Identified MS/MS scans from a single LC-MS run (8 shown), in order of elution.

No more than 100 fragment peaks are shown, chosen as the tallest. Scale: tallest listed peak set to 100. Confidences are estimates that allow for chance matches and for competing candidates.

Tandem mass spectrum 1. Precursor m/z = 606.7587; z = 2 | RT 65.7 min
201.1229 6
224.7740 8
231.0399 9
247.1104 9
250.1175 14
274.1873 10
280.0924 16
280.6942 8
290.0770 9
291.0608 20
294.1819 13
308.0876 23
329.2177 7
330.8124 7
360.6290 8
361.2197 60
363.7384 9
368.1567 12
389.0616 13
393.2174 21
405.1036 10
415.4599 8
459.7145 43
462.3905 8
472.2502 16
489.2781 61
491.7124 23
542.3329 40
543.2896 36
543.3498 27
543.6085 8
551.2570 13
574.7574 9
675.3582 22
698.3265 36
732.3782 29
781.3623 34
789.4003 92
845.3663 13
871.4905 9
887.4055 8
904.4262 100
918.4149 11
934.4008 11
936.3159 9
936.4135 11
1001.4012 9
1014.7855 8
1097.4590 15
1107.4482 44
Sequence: TEHM[Oxidation]FFGGDR
Match confidence: highly likely, 90%
PTMs: oxidation on M4 | Molecular formula: C52H73N15O17S | Matched intensity: 18% | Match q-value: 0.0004 | Measured neutral mass: 1211.503 Da
Ions assigned: 551.2570: y5+, 698.3265: y6+ +F, 845.3663: y7+ +M[Oxidation], 491.7124: y8++ +H, 368.1567: b3+ +TEH, 781.3623: y7-CH4SO+, 459.7145: y8-CH4SO++, 574.7574: parent-CH4SO++

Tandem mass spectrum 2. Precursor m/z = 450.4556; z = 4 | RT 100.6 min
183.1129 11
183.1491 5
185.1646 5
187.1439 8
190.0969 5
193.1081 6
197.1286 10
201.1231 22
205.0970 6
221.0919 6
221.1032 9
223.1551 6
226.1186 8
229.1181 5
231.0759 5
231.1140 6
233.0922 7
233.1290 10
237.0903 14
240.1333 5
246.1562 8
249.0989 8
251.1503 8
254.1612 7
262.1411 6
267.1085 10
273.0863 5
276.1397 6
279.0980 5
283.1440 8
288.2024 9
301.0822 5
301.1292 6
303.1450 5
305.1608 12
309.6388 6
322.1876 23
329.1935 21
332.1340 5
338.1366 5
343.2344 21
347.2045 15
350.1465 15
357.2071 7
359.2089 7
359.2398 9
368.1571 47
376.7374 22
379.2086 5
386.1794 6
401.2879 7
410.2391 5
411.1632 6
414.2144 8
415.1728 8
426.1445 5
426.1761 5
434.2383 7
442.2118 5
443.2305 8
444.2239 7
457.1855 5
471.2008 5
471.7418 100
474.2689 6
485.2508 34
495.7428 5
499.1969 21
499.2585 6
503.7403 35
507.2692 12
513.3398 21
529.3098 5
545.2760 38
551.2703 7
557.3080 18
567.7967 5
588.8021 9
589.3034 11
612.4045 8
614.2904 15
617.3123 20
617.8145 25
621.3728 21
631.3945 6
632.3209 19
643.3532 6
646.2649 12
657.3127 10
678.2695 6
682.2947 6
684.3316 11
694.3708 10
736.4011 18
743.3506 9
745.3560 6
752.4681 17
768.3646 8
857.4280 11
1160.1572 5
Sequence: TEHMFFGGDRIDAM[Oxidation]R
Match confidence: highly likely, 90%
PTMs: oxidation on M14 | Molecular formula: C76H115N23O24S2 | Matched intensity: 24% | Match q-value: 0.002 | Measured neutral mass: 1797.793 Da
Ions assigned: 503.7403: y9++, 368.1571: b3+ +TEH, 499.1969: b4+ +M, 646.2649: b5+ +F, 329.1935: y3-CH4SO+, 557.3080: y5-CH4SO+, 471.7418: y9-CH4SO++, 350.1465: b3-H2O+, 471.2008: a4+

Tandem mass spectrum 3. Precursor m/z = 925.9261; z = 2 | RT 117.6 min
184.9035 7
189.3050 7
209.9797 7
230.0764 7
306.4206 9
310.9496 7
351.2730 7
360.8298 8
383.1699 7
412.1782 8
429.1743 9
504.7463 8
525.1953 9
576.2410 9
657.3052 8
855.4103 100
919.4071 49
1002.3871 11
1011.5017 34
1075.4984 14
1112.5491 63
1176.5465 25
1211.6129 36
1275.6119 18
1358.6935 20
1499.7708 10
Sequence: GADGGAFVTGVPWQGM[Oxidation]ER
Match confidence: highly likely, 90%
PTMs: oxidation on M16 | Molecular formula: C80H119N23O26S | Matched intensity: 79% | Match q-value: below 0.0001 | Measured neutral mass: 1849.838 Da
Ions assigned: 919.4071: y7+, 1075.4984: y9+ +GV, 1176.5465: y10+ +T, 1275.6119: y11+ +V, 429.1743: b6+, 576.2410: b7+ +F, 855.4103: y7-CH4SO+, 1011.5017: y9-CH4SO+, 1112.5491: y10-CH4SO+, 1211.6129: y11-CH4SO+, 1358.6935: y12-CH4SO+, 657.3052: b8-H2O+, 230.0764: int. DGG

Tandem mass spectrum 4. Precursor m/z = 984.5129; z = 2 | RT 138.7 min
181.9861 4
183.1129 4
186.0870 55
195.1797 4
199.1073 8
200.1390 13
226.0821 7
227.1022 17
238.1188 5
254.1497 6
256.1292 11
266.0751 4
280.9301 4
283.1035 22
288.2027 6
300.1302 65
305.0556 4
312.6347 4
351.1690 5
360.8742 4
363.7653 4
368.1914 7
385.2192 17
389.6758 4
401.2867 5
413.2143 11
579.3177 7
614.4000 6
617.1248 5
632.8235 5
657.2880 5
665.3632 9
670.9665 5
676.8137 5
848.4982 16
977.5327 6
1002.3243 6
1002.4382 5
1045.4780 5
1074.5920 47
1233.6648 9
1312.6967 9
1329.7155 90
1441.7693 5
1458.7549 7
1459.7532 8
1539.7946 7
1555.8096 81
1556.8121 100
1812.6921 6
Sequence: GQNLPEPGTPESFNVLIR
Match confidence: almost certain, 99%
PTMs: none | Molecular formula: C87H138N24O28 | Matched intensity: 81% | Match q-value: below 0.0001 | Measured neutral mass: 1967.011 Da
Ions assigned: 288.2027: y2+ +IR, 401.2867: y3+ +L, 614.4000: y5+ +NV, 848.4982: y7+ +SF, 977.5327: y8+ +E, 1074.5920: y9+ +P, 1329.7155: y12+ +PGT, 665.3632: y12++, 1458.7549: y13+ +E, 1555.8096: y14+ +P, 186.0870: b2+ +GQ, 300.1302: b3+ +N, 413.2143: b4+ +L, 579.3177: y10-H2O++, 1312.6967: y12-NH3+, 283.1035: b3-NH3+, 385.2192: a4+, 199.1073: int. TP, 227.1022: int. PE, 238.1188: int. PGT-H2O, 256.1292: int. PGT, 1459.7532: y13+ M+1, 1556.8121: y14+ M+1

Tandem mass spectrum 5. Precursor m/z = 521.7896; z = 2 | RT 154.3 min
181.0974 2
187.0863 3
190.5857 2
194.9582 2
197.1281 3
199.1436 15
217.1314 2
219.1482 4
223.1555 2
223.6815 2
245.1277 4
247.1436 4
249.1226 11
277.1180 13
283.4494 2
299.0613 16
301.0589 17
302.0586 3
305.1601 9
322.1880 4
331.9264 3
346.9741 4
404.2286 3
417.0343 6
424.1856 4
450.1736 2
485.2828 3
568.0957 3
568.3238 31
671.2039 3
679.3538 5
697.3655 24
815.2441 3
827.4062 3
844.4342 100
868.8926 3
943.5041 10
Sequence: VVFEFVFR
Match confidence: almost certain, 99%
PTMs: none | Molecular formula: C53H75N11O11 | Matched intensity: 72% | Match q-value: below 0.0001 | Measured neutral mass: 1041.565 Da
Ions assigned: 322.1880: y2+ +FR, 568.3238: y4+ +FV, 697.3655: y5+ +E, 844.4342: y6+ +F, 943.5041: y7+ +V, 199.1436: b2+ +VV, 305.1601: y2-NH3+, 404.2286: y3-NH3+, 679.3538: y5-H2O+, 827.4062: y6-NH3+, 219.1482: int. VF-CO, 247.1436: int. VF, 249.1226: int. FE-CO, 277.1180: int. FE, 424.1856: int. FEF

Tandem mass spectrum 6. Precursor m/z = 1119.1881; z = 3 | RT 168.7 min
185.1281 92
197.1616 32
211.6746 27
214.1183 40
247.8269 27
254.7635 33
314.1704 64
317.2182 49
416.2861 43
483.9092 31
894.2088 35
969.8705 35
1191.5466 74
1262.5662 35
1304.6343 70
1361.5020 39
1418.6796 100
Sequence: AIEVNGM[Oxidation]SVETDENGYLVNLDDWTEEVAVK
Match confidence: highly likely, 90%
PTMs: oxidation on M7 | Molecular formula: C144H223N35O55S | Matched intensity: 69% | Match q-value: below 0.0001 | Measured neutral mass: 3354.542 Da
Ions assigned: 317.2182: y3+ +AVK, 416.2861: y4+ +V, 1191.5466: y10+, 1304.6343: y11+ +L, 1418.6796: y12+ +N, 185.1281: b2+ +AI, 314.1704: b3+ +E, 1262.5662: b12+, 214.1183: int. VN

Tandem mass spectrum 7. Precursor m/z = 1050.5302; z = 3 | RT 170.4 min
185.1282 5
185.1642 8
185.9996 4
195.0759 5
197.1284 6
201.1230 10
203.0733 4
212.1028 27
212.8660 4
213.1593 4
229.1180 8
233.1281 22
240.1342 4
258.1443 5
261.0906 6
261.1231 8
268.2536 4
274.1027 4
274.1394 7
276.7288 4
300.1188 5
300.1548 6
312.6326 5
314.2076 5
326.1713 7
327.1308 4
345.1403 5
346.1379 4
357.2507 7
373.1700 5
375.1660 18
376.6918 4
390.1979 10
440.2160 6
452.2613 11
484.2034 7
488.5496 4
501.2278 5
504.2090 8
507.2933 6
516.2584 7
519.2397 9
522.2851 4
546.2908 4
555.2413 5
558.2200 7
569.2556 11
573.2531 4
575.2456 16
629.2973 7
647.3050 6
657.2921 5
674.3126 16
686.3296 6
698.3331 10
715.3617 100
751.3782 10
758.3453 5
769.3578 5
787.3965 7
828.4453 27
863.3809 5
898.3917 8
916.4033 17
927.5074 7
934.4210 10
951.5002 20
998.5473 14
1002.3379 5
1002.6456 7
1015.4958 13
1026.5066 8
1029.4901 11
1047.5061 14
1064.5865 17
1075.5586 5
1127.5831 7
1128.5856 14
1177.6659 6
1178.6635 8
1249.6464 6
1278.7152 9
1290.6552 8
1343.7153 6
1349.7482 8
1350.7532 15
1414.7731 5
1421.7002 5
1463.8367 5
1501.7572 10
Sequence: TATMELESALIVEPYPNYEAVIPVENEK
Match confidence: highly likely, 90%
PTMs: none | Molecular formula: C141H221N31O48S | Matched intensity: 48% | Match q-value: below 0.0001 | Measured neutral mass: 3148.569 Da
Ions assigned: 390.1979: y3+ +NEK, 519.2397: y4+ +E, 715.3617: y6+ +PV, 828.4453: y7+ +I, 927.5074: y8+ +V, 998.5473: y9+ +A, 1127.5831: y10+ +E, 1290.6552: y11+ +Y, 1501.7572: y13+ +PN, 751.3782: y13++, 274.1394: b3+ +TAT, 647.3050: b6+ +MEL, 863.3809: b8+ +ES, 934.4210: b9+ +A, 1047.5061: b10+ +L, 258.1443: y2-H2O+, 373.1700: y3-NH3+, 501.2278: y4-H2O+, 698.3331: y6-NH3+, 629.2973: b6-H2O+, 758.3453: b7-H2O+, 916.4033: b9-H2O+, 1029.4901: b10-H2O+, 300.1548: int. EAV, 326.1713: int. VEP, 375.1660: int. YPN, 440.2160: int. PVEN, 504.2090: int. PNYE, 569.2556: int. PVENE, 575.2456: int. PNYEA, 674.3126: int. PNYEAV

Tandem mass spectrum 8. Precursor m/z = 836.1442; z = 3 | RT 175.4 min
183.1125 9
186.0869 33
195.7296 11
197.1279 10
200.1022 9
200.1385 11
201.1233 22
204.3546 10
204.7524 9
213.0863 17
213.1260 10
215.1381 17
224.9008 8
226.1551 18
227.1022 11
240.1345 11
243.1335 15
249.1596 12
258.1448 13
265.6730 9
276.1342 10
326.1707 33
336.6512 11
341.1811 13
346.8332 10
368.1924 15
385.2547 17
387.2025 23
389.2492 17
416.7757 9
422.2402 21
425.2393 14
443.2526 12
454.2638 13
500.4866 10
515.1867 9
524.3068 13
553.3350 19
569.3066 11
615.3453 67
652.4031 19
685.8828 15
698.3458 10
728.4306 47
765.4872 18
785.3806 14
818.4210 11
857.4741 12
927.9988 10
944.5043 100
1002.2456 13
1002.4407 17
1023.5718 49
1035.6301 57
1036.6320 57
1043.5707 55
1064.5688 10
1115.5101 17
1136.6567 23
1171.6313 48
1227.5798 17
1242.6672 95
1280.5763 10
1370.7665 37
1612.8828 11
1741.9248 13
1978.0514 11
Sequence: KPDIVVLEEIKAQVSEIPETIR
Match confidence: almost certain, 99%
PTMs: none | Molecular formula: C112H192N28O36 | Matched intensity: 60% | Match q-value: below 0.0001 | Measured neutral mass: 2505.411 Da
Ions assigned: 389.2492: y3+ +TIR, 615.3453: y5+ +PE, 728.4306: y6+ +I, 857.4741: y7+ +E, 944.5043: y8+ +S, 1043.5707: y9+ +V, 1171.6313: y10+ +Q, 1242.6672: y11+ +A, 1370.7665: y12+ +K, 685.8828: y12++, 1612.8828: y14+ +EI, 1741.9248: y15+ +E, 226.1551: b2+ +KP, 341.1811: b3+ +D, 454.2638: b4+ +I, 553.3350: b5+ +V, 652.4031: b6+ +V, 765.4872: b7+ +L, 1023.5718: b9+ +EE, 1136.6567: b10+ +I, 197.1279: int. TI-H2O, 200.1022: int. AQ, 200.1385: int. KA, 213.0863: int. PD, 215.1381: int. TI, 227.1022: int. PE, 243.1335: int. LE, 326.1707: int. PDI, 425.2393: int. PDIV, 524.3068: int. PDIVV
Apparently also in the isolation window: ANISLYISGQTELDDVSEFFQK [z=3] - 186.0869: b2+, 422.2402: y3+, 569.3066: y4+, 698.3458: y5+, 785.3806: y6+

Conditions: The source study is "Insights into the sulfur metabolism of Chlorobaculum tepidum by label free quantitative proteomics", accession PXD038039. The specimen is from Chlorobaculum tepidum TLS. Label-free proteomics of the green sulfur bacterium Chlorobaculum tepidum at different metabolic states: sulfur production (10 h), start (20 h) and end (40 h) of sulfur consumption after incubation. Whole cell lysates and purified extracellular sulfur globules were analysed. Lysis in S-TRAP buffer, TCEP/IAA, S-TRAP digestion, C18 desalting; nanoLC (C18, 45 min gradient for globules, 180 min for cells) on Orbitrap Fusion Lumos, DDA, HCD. Experimental condition: material: whole cell lysate; time: 20 hours post incubation. Protease: trypsin. Dissociation method: HCD.